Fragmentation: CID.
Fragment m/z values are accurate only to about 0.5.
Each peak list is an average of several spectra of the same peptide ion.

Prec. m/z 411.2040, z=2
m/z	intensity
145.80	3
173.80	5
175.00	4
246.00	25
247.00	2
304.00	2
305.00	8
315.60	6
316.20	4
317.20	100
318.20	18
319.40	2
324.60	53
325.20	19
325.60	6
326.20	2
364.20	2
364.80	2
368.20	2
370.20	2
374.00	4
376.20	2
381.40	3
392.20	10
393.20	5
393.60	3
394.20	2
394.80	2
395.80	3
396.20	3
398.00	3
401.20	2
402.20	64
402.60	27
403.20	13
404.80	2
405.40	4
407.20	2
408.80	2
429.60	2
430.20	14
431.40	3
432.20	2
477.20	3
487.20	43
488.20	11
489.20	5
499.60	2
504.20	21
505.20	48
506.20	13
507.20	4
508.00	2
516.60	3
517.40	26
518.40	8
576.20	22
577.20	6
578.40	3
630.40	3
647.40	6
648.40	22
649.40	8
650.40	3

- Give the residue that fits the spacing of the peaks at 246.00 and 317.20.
  With a residue mass of 71.04, alanine (A) matches the gap of 71.20.

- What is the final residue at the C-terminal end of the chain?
  R = arginine.

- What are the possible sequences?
  (ac)-MMSIAAR (confident, 99%)

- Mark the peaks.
  y2 246.00
b2 305.00
y3 317.20
y6++ 324.60
a3 364.20
b3 392.20
p-H2O++ 402.20
y4 430.20
y4 13C 431.40
b4-H2O 487.20
b4-H2O 13C 488.20
b4 505.20
b4 13C 506.20
y5 517.40
y5 13C 518.40
b5 576.20
b5 13C 577.20
b6 647.40
y6 648.40
y6 13C 649.40

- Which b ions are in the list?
  b2, b3, b4, b5 and b6.

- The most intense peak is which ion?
  That's y3 at m/z 317.20, in other words the last 3 residues (AAR), charge 1+.